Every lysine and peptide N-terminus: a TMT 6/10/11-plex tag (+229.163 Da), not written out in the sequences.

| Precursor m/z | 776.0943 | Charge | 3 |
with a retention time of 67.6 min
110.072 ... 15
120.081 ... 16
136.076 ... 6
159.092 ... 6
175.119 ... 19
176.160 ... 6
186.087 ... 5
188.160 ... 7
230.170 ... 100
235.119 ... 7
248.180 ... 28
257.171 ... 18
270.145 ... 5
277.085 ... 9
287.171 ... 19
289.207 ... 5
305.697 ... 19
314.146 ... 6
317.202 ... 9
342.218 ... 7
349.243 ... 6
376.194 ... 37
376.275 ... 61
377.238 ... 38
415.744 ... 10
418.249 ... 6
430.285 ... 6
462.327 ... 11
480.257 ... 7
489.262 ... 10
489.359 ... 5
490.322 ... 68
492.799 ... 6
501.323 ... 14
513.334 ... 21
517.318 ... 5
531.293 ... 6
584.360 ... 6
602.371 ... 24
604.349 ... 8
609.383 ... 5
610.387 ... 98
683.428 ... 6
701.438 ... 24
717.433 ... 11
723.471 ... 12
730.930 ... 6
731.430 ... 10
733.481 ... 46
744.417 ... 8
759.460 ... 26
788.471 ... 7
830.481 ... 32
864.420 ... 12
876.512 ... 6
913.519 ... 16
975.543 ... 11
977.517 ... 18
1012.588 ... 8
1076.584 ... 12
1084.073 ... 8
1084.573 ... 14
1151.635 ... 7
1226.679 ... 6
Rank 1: SIATVEM[+15.9949]VVDGQQLPHK
How sure: high, 99%
Other contenders: none
Modified residues: oxidation on M7
Calculated mass: 2325.2768 Da
Matched intensity: 50%
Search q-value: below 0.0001
Protein: Titin (TTN, A0A5F5PKC5)
Precursor neutral mass: 2325.261 Da
Fragment assignments: 376.275 (y1), 513.334 (y2), 257.171 (y2^2), 610.387 (y3), 305.697 (y3^2), 723.471 (y4), 1151.635 (y8), 317.202 (b1), 430.285 (b2), 501.323 (b3), 602.371 (b4), 701.438 (b5), 830.481 (b6), 977.517 (b7), 1076.584 (b8), 584.360 (b4-H2O), 683.428 (b5-H2O), 913.519 (b7-CH4SO), 1012.588 (b8-CH4SO), 1226.679 (b10-CH4SO), 289.207 (a1), 314.146 (internal GQQ), 110.072 (immonium H), 230.170 (intact tag)
Probably mixed in: STVSLAWEKPLYDGGSR (3+), giving 175.119 (y1), 376.194 (y4), 418.249 (b2), 517.318 (b3), 604.349 (b4), 717.433 (b5), 788.471 (b6), 864.420 (y8)

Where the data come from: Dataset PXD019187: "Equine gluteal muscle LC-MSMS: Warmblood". Source species: Equus caballus. Sample conditions: strain: Warmblood; material: gluteus medius muscle; mixed groups: myofibrillar myopathy and control horses in one TMT10 set; extract: RIPA buffer protein extract, tryptic peptides. Protein cleavage by trypsin. Spectra from Q Exactive HF.